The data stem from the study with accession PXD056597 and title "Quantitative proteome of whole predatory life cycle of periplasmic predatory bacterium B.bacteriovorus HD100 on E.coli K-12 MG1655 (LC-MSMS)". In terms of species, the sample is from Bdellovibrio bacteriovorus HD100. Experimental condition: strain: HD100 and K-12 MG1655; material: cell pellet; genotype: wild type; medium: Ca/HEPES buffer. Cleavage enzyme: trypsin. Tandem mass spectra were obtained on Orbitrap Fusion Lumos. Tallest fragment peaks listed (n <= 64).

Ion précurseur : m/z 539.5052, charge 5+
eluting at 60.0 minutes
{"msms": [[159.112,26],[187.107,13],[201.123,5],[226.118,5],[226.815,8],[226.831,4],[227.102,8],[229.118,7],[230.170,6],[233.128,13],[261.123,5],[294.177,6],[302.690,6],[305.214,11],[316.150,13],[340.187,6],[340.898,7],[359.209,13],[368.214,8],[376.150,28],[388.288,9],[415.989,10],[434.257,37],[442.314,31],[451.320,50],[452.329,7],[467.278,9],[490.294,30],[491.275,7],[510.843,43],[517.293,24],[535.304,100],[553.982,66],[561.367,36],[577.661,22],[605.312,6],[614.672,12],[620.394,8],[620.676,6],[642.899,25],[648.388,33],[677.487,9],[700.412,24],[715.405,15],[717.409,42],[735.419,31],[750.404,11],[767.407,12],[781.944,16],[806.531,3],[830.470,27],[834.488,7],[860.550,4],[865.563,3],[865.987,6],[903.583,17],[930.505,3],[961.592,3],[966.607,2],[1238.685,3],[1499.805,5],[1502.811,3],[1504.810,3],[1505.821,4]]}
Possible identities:
* [TMTpro]-ETISVEAPYDYTHK[TMTpro]K[TMTpro] (confident, 99%)
Mods: a TMTpro tag on the N-terminus, a TMTpro tag on K14 and a TMTpro tag on K15
Formula: C104[13C]21H196N22[15N]6O36
Precursor error: +0.1 ppm
Explained intensity: 76%
Bonds covered: 14 of 14
Taxon: Bdellovibrio bacteriovorus
Residues the ladder does not order: none
Interpreted peaks:
m/z 451.320: y1 +K[TMTpro]
m/z 442.314: y2^2 +K[TMTpro]
m/z 510.843: y3^2 +H
m/z 340.898: y3^3
m/z 561.367: y4^2 +T
m/z 642.899: y5^2 +Y
m/z 700.412: y6^2 +D
m/z 467.278: y6^3
m/z 781.944: y7^2 +Y
m/z 830.470: y8^2 +P
m/z 553.982: y8^3
m/z 865.987: y9^2 +A
m/z 577.661: y9^3
m/z 930.505: y10^2 +E
m/z 620.676: y10^3
m/z 434.257: b1 +[TMTpro]-E
m/z 535.304: b2 +T
m/z 648.388: b3 +I
m/z 735.419: b4 +S
m/z 834.488: b5 +V
m/z 517.293: b2-H2O
m/z 717.409: b4-H2O
m/z 620.394: a3
m/z 159.112: SV-CO internal
m/z 187.107: SV internal
m/z 201.123: IS internal
m/z 229.118: VE internal
m/z 233.128: PY-CO internal
m/z 261.123: PY internal
m/z 316.150: SVE internal
m/z 376.150: PYD internal
m/z 305.214: intact tag
Likely co-fragmented peptide: [TMTpro]-ANPQPELLK[TMTpro] (3+), giving b2 490.294, y3 677.487, b4 715.405, y4 806.531, y5 903.583